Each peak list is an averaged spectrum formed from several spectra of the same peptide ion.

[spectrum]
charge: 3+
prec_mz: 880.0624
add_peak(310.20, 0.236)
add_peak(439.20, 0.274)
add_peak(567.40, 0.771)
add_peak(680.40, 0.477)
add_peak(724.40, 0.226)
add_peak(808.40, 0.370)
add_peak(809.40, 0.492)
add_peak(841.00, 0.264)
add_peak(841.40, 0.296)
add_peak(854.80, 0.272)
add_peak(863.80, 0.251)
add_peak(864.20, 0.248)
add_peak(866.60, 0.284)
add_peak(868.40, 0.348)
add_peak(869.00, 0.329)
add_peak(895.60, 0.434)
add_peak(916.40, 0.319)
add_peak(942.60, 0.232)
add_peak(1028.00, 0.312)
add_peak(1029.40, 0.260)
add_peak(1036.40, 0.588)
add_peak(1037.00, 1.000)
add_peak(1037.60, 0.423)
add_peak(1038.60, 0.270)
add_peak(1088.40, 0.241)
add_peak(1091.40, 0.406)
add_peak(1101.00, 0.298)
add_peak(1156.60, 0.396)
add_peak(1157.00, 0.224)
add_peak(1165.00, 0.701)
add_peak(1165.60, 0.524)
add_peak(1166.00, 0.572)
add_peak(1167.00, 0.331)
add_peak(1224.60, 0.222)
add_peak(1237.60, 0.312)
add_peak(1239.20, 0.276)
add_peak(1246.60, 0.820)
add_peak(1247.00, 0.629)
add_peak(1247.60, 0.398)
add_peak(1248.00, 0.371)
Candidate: QQAEGGSSNVFSM(+15.99)FEQSQIQEYK [90%]
Mods: oxidation on M13
Chemical formula: C112H168N30O42S
Monoisotopic mass: 2637.1653 Da
Bond coverage: 7 of 22
Protein match: Myosin regulatory light chain 2, skeletal muscle isoform B (mylpfb, Q66I73)
Interpreted peaks:
310.20 y2
439.20 y3
567.40 y4
680.40 y5
895.60 y7
841.00 y13^2
1036.40 b19^2
1165.00 b21^2
1246.60 b22^2
1237.60 b22-18^2
808.40 y6 or b15^2
1091.40 y19^2 or b20-18^2

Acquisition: Sample species: Danio rerio. The spectra were recorded with CID fragmentation. Fragments were measured at unit resolution, so match them within 0.5 m/z.